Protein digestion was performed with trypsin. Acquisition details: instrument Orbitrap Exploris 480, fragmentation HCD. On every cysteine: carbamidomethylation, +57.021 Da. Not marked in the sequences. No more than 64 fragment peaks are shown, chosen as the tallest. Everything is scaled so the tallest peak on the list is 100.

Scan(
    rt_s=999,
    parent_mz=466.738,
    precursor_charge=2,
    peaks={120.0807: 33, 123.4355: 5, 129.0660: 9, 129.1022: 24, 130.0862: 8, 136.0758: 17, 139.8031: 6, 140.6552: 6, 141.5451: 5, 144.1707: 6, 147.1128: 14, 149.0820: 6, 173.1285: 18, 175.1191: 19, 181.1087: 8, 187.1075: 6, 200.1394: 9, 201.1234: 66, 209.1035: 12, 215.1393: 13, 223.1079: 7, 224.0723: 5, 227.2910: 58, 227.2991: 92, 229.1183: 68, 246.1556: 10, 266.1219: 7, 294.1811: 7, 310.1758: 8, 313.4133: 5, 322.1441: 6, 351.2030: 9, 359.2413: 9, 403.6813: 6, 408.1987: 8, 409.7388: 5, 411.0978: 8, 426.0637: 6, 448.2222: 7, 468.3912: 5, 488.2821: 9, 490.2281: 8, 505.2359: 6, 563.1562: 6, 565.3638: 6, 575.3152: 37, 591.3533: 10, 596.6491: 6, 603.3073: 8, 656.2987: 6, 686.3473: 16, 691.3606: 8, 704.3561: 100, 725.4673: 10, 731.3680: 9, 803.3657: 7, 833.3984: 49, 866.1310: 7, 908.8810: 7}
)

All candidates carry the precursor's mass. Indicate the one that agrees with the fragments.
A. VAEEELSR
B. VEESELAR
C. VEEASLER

B, namely VEESELAR.

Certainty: 99%
Matched peaks:
175.1191  y1
201.1234  a2
229.1183  b2
246.1556  y2
359.2413  y3
408.1987  y7-H2O(2+)
488.2821  y4
575.3152  y5
686.3473  y6-H2O
704.3561  y6
833.3984  y7